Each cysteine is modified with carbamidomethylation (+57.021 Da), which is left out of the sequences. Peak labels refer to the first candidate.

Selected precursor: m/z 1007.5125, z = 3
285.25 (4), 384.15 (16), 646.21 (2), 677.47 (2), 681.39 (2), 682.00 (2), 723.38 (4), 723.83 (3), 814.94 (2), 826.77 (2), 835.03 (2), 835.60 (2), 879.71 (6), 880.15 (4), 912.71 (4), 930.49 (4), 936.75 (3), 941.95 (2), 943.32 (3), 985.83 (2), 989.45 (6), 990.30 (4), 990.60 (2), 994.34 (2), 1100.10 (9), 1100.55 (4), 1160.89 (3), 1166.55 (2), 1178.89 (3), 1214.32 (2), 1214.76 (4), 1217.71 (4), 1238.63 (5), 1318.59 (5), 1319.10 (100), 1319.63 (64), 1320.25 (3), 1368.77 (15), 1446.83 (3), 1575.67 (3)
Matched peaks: 930.49 = y17++; 1100.10 = y20++ +PEI; 1214.32 = y22++ +VE; 1319.10 = y24++ +PI; 1368.77 = y25++ +V; 285.25 = b3 +NGL; 384.15 = b4 +V
Candidate: NGLVPIVEPEIVPNGSHDIYVCAAVTEK
Probability correct: 60%
Alternatives: something else [40%]

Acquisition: The sample under study is from Prymnesium parvum. Sample details: strain: 12B1; material: lyophilized cell pellet; extract: tryptic peptides (urea/SDS lysate). Digested with trypsin. Precursors were fragmented using CID; instrument: Orbitrap Fusion. Fragment masses are of low resolution, good to about 0.5 m/z.